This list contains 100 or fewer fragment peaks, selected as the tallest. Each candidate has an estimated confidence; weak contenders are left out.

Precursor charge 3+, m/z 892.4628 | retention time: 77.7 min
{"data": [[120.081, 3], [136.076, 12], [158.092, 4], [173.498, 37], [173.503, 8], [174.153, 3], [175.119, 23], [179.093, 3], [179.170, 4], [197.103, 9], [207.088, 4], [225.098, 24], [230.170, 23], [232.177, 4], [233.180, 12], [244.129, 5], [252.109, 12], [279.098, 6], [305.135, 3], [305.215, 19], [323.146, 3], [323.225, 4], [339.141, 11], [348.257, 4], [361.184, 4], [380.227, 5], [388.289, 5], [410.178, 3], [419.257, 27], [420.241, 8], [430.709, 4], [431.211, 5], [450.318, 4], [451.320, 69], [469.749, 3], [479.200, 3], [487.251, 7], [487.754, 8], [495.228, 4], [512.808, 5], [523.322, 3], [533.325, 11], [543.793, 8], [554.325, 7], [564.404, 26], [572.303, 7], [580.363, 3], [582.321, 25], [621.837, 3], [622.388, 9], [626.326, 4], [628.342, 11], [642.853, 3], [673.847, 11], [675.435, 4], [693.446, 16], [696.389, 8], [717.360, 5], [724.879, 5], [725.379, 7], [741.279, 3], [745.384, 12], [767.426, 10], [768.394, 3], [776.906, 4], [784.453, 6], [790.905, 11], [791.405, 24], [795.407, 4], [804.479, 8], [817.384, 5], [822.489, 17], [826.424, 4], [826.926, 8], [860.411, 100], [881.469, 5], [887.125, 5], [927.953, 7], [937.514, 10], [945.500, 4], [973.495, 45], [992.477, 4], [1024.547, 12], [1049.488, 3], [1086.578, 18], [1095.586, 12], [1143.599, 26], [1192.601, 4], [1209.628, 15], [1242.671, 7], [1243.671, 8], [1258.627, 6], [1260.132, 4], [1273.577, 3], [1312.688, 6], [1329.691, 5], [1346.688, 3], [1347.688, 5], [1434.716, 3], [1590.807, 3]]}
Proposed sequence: (+304.21)-NYYDILGVSHNASDEELK(+304.21) - 99%
Mods: a TMTpro tag on the N-terminus and a TMTpro tag on K18 | Elemental formula: C106[13C]14H185N25[15N]4O39 | Theoretical neutral mass: 2674.3736 Da | Precursor mass error: -2.6 ppm | Explained intensity: 63% | Backbone bonds with an ion: 17 of 17 | Protein: DNAJC18 (Dnajc18, F7F826) | Location: 82-99 | Precursor neutral mass: 2674.367 Da
Peak identities:
b4: 860.411
y1: 451.320
b5: 973.495
b1: 419.257
y2: 564.404
b7: 1143.599
b2: 582.321
int SH: 225.098
cleaved tag: 305.215
b6: 1086.578
y4: 822.489
y3: 693.446
y8: 1209.628
y6: 1024.547
y7: 1095.586
imm Y: 136.076
int HN: 252.109
b3: 745.384
y9++: 673.847
b11++: 790.905
int SHN: 339.141
y5: 937.514
int SH-CO: 197.103
y4-H2O: 804.479
b8 isotope: 1243.671
b8: 1242.671
b10-H2O++ isotope: 725.379
a2: 554.325
int YD: 279.098
int GVS: 244.129
y10++: 717.360
y9 isotope: 1347.688
b10-H2O++: 724.879
b9: 1329.691
a5: 945.500
int SH-H2O: 207.088
y3-H2O: 675.435
y12++: 795.407
y8-NH3: 1192.601
b12++: 826.424
y9: 1346.688
int SHNA: 410.178
int HNA: 323.146

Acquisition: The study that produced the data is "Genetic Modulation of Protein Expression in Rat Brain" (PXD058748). Source species: Rattus norvegicus. Conditions of this sample: material: whole brain. Protein digestion was performed with trypsin. Instrument used: Orbitrap Fusion. Fragmentation used: HCD.